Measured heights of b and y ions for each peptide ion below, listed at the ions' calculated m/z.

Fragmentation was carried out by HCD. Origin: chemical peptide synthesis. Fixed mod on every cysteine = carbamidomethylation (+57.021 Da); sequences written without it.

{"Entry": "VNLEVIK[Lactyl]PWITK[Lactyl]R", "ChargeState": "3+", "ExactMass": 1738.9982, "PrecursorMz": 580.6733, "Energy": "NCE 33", "peaks": [[175.1190,21,"y1"],[214.1186,19,"b2"],[327.2027,11,"b3"],[375.2350,3,"y2"],[436.7531,14,"y6 2+"],[456.2453,20,"b4"],[476.2827,24,"y3"],[536.8111,4,"y7 2+"],[555.3137,15,"b5"],[589.3668,35,"y4"],[668.3978,7,"b6"],[775.4461,18,"y5"],[872.4988,100,"y6"],[1072.6150,5,"y7"]]}

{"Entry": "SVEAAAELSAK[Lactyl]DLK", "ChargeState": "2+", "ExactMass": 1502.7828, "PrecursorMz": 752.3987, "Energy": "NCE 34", "peaks": [[147.1128,17,"y1"],[187.1077,85,"b2"],[260.1969,19,"y2"],[316.1503,83,"b3"],[375.2238,21,"y3"],[387.1874,38,"b4"],[458.2245,13,"b5"],[529.2617,8,"b6"],[575.3399,33,"y4"],[646.3770,31,"y5"],[658.3043,3,"b7"],[733.4091,75,"y6"],[771.3883,3,"b8"],[846.4931,65,"y7"],[858.4203,3,"b9"],[929.4575,8,"b10"],[975.5357,75,"y8"],[1046.5729,100,"y9"],[1117.6100,68,"y10"],[1188.6471,44,"y11"],[1317.6897,22,"y12"]]}

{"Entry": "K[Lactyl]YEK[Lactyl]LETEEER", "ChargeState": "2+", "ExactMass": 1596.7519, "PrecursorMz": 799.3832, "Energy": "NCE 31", "peaks": [[175.1190,51,"y1"],[304.1616,26,"y2"],[364.1867,59,"b2"],[433.2041,17,"y3"],[453.2142,1,"y7 2+"],[468.2397,3,"b6 2+"],[493.2293,62,"b3"],[553.2722,14,"y8 2+"],[562.2467,25,"y4"],[617.7935,2,"y9 2+"],[663.2944,48,"y5"],[693.3454,23,"b4"],[792.3370,62,"y6"],[806.4294,6,"b5"],[905.4211,68,"y7"],[935.4720,1,"b6"],[1036.5198,1,"b7"],[1105.5371,52,"y8"],[1234.5797,100,"y9"],[1397.6431,17,"y10"]]}

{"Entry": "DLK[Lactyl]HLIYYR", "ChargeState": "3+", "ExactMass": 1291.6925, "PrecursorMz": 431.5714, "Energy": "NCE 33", "peaks": [[175.1190,52,"y1"],[229.1183,7,"b2"],[251.1264,2,"y3 2+"],[338.1823,91,"y2"],[429.2344,9,"b3"],[432.7400,34,"y6 2+"],[501.2456,100,"y3"],[532.7980,17,"y7 2+"],[566.2933,14,"b4"],[614.3297,72,"y4"],[679.3774,6,"b5"],[727.4138,95,"y5"],[864.4727,26,"y6"]]}

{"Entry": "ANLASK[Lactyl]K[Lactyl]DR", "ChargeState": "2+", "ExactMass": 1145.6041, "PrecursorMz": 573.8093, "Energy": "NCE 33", "peaks": [[175.1190,17,"y1"],[186.0873,69,"b2"],[290.1459,6,"y2"],[299.1714,27,"b3"],[345.6927,1,"y4 2+"],[370.2085,3,"b4"],[389.2087,6,"y5 2+"],[424.7272,2,"y6 2+"],[457.2405,1,"b5"],[481.2693,3,"y7 2+"],[490.2620,16,"y3"],[690.3781,17,"y4"],[777.4101,100,"y5"],[848.4472,93,"y6"],[961.5313,29,"y7"],[972.4996,2,"b8"],[1075.5742,1,"y8"]]}

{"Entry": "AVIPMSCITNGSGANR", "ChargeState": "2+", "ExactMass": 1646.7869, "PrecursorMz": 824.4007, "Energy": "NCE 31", "peaks": [[171.1128,100,"b2"],[175.1190,38,"y1"],[284.1969,6,"b3"],[289.1619,4,"y2"],[360.1990,4,"y3"],[381.2496,3,"b4"],[417.2205,10,"y4"],[445.2279,3,"y9 2+"],[504.2525,3,"y5"],[512.2901,2,"b5"],[561.2739,26,"y6"],[634.2795,1,"y12 2+"],[675.3169,14,"y7"],[682.8059,61,"y13 2+"],[739.3480,11,"y14 2+"],[759.3528,12,"b7"],[776.3646,33,"y8"],[872.4368,2,"b8"],[889.4486,18,"y9"],[973.4846,1,"b9"],[1049.4792,24,"y10"],[1136.5114,38,"y11"],[1267.5518,10,"y12"],[1288.6024,2,"b13"],[1364.6045,63,"y13"]]}

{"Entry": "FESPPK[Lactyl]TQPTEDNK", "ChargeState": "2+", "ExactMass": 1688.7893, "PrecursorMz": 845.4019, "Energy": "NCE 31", "peaks": [[147.1128,9,"y1"],[261.1557,18,"y2"],[277.1183,21,"b2"],[364.1503,7,"b3"],[376.1827,7,"y3"],[461.2031,2,"b4"],[505.2253,3,"y4"],[558.2559,4,"b5"],[566.7776,1,"y9 2+"],[593.2930,1,"b10 2+"],[615.3041,18,"y10 2+"],[663.8304,100,"y11 2+"],[703.3257,28,"y6"],[707.3464,8,"y12 2+"],[715.3277,1,"b12 2+"],[758.3719,3,"b6"],[831.3843,2,"y7"],[859.4196,1,"b7"],[932.4319,13,"y8"],[987.4782,3,"b8"],[1084.5310,1,"b9"],[1132.5481,5,"y9"],[1185.5786,1,"b10"],[1229.6008,20,"y10"],[1314.6212,1,"b11"],[1326.6536,8,"y11"],[1413.6857,3,"y12"]]}